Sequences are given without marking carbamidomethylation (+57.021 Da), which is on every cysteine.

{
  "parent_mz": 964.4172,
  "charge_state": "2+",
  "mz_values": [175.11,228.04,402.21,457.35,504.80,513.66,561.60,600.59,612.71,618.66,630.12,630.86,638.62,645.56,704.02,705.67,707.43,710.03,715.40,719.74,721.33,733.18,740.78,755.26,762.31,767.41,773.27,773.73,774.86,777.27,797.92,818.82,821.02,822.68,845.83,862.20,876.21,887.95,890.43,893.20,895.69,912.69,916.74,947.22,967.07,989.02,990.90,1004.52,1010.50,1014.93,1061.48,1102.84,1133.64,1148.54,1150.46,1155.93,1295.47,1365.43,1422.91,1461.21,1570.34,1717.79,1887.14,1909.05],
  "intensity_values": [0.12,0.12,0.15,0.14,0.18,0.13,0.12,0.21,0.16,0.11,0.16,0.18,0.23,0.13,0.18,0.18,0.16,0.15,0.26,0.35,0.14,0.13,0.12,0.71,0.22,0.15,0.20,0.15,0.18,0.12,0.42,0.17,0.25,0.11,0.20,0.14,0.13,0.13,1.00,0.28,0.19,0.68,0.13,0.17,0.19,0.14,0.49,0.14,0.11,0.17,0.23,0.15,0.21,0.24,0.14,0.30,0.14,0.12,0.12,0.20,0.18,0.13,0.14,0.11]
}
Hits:
#1 EETSGEFSGQNTSGDNLR - fairly high
Modifications: none | Calculated mass: 1926.8191 Da | Precursor mass error: +0.4 ppm | Backbone bonds with an ion: 7 of 17 | Organism: Trichodesmium erythraeum | Peptide ends: one end was not made by the enzyme | Order not fixed by the main ion series: E1-E6, N11-D15, N16-L17
Labelled peaks: 175.11 is y1, 402.21 is y3, 762.31 is y7 or b7-H2O, 876.21 is y8, 1004.52 is y9, 1061.48 is y10, 1148.54 is y11, 1295.47 is y12

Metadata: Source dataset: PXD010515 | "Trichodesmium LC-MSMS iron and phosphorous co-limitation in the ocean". The biological material was derived from Trichodesmium erythraeum IMS101. Sample details: strain: IMS101. Cleavage enzyme: trypsin. Acquired on Orbitrap Fusion. Fragments were measured at unit resolution, so match them within 0.5 m/z.